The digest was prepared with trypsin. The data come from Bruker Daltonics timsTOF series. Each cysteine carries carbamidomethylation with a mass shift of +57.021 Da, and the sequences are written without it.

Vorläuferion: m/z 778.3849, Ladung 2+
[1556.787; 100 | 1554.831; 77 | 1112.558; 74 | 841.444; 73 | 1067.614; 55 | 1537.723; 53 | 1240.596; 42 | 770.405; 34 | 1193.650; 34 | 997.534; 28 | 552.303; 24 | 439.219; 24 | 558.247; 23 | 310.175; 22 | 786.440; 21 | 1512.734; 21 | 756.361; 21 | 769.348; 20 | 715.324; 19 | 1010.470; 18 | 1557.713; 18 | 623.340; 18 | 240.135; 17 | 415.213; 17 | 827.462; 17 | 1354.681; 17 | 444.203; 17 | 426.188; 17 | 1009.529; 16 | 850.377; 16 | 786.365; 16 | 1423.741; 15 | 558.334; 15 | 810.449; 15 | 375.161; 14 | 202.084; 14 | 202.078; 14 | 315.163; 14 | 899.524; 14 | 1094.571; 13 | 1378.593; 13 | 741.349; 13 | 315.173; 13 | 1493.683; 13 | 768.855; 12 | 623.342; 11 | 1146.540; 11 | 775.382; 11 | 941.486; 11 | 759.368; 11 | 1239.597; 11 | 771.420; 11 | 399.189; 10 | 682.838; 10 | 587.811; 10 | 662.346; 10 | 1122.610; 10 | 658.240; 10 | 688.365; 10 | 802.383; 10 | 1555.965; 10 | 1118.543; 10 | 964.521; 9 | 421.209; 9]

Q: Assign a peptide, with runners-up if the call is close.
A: SNLEDGVAFAIEKY, firm

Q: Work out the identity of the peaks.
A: 202.084 b2 | 310.175 y2 | 315.163 b3 | 421.209 y3-H2O | 439.219 y3 | 444.203 b4 | 552.303 y4 | 623.340 y5 | 715.324 b7 | 769.348 b8-NH3 | 770.405 y6 | 786.365 b8 | 841.444 y7 | 997.534 y9 | 1112.558 y10 | 1354.681 y12